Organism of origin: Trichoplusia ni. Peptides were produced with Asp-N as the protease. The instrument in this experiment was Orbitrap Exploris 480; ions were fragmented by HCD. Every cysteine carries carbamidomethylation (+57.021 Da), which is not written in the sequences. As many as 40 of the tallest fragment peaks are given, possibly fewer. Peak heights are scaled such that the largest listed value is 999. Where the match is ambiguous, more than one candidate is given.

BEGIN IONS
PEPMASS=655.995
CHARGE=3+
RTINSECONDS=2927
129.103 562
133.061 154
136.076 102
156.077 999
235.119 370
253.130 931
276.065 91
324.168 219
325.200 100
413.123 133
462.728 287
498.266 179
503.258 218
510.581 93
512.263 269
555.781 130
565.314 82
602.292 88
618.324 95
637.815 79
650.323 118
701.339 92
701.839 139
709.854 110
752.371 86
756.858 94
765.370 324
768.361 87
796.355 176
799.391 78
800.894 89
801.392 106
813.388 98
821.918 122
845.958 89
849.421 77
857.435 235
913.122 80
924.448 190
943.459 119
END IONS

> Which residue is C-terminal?
H (histidine).

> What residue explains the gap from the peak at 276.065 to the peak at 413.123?
The spacing comes out at 137.058. That corresponds to histidine (H), residue mass 137.059.

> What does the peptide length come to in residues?
Peptide length = 17 residues.

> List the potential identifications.
DCHGRGLKVSYQQIAPH
Posterior probability: 0.99

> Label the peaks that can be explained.
156.077 -> y1 +H; 253.130 -> y2 +P; 324.168 -> y3 +A; 565.314 -> y5 +QI; 943.459 -> y8 +SYQ; 845.958 -> y15++; 276.065 -> b2 +DC; 413.123 -> b3 +H; 796.355 -> b7; 924.448 -> b8 +K; 462.728 -> b8++; 512.263 -> b9++ +V; 555.781 -> b10++ +S; 701.339 -> b12++ +YQ; 765.370 -> b13++ +Q; 821.918 -> b14++ +I; 857.435 -> b15++ +A; 235.119 -> y2-H2O; 503.258 -> b9-H2O++; 756.858 -> b13-NH3++; 768.361 -> a7; 650.323 -> precursor-NH3+++; 136.076 -> imm Y; 701.839 -> b12++ M+1